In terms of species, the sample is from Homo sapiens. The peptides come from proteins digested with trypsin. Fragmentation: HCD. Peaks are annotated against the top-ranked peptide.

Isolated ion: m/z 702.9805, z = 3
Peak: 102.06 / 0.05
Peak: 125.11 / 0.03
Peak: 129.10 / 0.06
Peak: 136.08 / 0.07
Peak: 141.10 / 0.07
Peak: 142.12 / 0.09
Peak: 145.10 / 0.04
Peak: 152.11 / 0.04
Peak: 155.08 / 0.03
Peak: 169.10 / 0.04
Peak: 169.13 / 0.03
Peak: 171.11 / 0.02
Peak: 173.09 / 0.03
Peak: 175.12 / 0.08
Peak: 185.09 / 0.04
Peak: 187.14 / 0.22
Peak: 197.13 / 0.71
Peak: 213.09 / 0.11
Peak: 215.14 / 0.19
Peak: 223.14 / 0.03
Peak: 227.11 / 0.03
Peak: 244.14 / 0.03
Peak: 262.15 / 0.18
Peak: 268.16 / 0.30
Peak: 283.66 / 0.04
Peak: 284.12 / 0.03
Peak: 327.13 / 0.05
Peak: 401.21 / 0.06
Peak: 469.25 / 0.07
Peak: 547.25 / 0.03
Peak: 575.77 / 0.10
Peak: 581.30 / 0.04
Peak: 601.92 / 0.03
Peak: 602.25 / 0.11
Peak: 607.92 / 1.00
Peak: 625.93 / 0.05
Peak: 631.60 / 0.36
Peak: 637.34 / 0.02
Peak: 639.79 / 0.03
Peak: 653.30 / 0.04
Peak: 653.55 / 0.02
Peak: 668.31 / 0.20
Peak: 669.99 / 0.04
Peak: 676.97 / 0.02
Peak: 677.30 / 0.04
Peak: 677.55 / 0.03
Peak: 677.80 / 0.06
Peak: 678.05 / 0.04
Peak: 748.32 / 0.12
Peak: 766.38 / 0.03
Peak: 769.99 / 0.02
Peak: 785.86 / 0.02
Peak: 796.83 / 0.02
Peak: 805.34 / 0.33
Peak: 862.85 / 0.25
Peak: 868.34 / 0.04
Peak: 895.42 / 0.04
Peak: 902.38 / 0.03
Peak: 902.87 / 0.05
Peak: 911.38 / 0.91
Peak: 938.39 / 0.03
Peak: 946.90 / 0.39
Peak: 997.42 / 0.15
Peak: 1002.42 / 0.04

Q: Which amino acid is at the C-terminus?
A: Residue: arginine (R).

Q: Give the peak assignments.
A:
y1 175.12
y2 262.15
y9++ 547.25
y10++ 575.77
y11++ 639.79
y12++ 668.31
y13++ 748.32
y14++ 805.34
y15++ 862.85
y16++ 911.38
y16+++ 607.92
y17++ 946.90
y17+++ 631.60
y18++ 997.42
b2 215.14
y2-H2O 244.14
y14-NH3++ 796.83
y16-H2O++ 902.38
y16-NH3++ 902.87
y17-NH3++ 938.39
b2-H2O 197.13
b3-H2O 268.16
a2 187.14
internal AP-CO 141.10
internal TA-CO 145.10
internal TA-H2O 155.08
internal AP 169.10
internal TA 173.09
internal PD-CO 185.09
internal PD 213.09
internal APD 284.12
internal PDN 327.13
immonium E 102.06

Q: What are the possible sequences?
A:
1. LTAPDNC[+57.0215]GQGGTVC[+57.0215]REESR [firm, 99%]